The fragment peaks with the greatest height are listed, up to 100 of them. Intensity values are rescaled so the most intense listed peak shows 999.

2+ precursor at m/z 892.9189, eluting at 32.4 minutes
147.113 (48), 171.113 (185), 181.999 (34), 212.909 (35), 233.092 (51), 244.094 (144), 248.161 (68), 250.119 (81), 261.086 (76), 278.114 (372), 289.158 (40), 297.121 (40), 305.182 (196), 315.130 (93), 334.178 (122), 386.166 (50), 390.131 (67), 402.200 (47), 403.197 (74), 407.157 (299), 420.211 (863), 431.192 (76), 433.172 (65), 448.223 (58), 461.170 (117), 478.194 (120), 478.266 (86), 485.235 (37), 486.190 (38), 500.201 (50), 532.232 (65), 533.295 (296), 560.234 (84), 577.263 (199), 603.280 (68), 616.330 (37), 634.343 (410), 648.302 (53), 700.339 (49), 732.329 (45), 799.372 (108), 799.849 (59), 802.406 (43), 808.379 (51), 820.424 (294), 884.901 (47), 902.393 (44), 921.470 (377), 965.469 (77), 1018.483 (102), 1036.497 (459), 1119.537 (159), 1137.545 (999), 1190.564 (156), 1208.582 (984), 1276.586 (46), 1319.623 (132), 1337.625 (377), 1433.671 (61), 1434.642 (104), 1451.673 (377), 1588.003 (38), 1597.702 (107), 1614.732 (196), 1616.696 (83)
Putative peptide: AVYNEATDTWTLN[+0.9840]GTK
Probability correct: 0.99
Modified residues: deamidation on N13; Precursor error: -1.8 ppm; Bonds covered: 14 of 15; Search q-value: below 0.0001; Protein: Acyl-CoA dehydrogenase (acdA4, A0A0D8FTX5); Protein positions: 145-160; Residues the ladder does not order: A1-V2
Fragment matches: y1+ 147.113, b2+ 171.113, internal NE 244.094, y2+ 248.161, internal YN-CO 250.119, internal YN 278.114, internal NEA-H2O 297.121, y3+ 305.182, internal NEA 315.130, b3+ 334.178, y4-H2O+ 402.200, internal YNE 407.157, y4+ 420.211, b4-NH3+ 431.192, b4+ 448.223, internal YNEA 478.194, y5+ 533.295, b5-NH3+ 560.234, b5+ 577.263, y6-H2O+ 616.330, y6+ 634.343, b6+ 648.302, b7-NH3+ 732.329, y7-H2O+ 802.406, y7+ 820.424, y8+ 921.470, y9-H2O+ 1018.483, y9+ 1036.497, y10-H2O+ 1119.537, y10+ 1137.545, y11-H2O+ 1190.564, y11+ 1208.582, y12-H2O+ 1319.623, y12+ 1337.625, y13-H2O+ 1433.671, y13-NH3+ 1434.642, y13+ 1451.673, y14-NH3+ 1597.702, y14+ 1614.732

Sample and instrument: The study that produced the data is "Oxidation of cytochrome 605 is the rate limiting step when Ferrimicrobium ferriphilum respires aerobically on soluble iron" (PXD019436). Sample: Ferrimicrobium acidiphilum DSM 19497. Sample details: strain: DSM 19497; material: cells. Protease for the digest: trypsin. Acquired on Orbitrap Fusion with HCD.